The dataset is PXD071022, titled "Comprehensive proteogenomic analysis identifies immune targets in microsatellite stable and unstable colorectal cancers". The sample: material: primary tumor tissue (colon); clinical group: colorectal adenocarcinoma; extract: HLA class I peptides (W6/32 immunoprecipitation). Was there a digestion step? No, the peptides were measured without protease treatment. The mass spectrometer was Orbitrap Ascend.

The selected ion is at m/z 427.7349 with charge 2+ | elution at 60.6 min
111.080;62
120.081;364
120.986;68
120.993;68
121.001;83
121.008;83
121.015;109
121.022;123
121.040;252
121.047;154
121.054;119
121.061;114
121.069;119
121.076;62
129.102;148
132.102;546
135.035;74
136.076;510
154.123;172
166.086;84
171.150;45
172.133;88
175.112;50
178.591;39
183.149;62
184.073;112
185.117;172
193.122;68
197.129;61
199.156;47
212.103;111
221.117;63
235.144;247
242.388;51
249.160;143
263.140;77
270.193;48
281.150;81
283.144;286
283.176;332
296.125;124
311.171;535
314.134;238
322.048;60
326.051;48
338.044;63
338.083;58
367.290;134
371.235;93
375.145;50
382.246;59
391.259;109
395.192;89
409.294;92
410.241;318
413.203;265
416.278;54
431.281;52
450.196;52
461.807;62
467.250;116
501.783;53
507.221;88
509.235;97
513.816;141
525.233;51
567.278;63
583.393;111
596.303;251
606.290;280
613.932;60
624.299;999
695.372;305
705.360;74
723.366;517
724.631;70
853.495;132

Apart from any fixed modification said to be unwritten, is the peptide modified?
No reportable modification.

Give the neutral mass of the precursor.
853.455 Da, from (m/z − 1.00728) × 2.

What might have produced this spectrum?
1. VPSEPGGVL: fairly confident

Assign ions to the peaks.
y1 132.102, b2 197.129, int(PGG) 212.103, int(PSE-18) 296.125, int(PGGV) 311.171, int(PSE) 314.134, b4-18 395.192, b4 413.203, int(PSEPGG) 525.233, b6 567.278, a7 596.303, b7-18 606.290, b7 624.299, a8 695.372, b8-18 705.360, b8 723.366

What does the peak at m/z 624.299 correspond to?
The signal at m/z 624.299 corresponds to b7, namely the first 7 residues (VPSEPGG), charge 1+.